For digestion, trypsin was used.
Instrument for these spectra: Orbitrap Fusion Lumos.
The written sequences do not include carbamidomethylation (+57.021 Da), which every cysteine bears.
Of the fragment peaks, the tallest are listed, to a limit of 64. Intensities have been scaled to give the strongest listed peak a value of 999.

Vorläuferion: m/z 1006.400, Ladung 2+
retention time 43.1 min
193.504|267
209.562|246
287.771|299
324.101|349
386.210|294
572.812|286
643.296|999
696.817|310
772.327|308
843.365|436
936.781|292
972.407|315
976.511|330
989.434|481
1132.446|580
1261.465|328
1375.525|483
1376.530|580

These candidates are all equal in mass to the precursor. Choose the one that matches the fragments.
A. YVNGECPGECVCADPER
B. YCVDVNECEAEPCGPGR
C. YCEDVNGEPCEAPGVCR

Answer: B (YCVDVNECEAEPCGPGR).

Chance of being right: 99%
Explained peaks:
m/z 324.101: b2
m/z 386.210: y4
m/z 643.296: y6
m/z 772.327: y7
m/z 843.365: y8
m/z 972.407: y9
m/z 1132.446: y10
m/z 1261.465: y11
m/z 1375.525: y12
m/z 1376.530: y12 M+1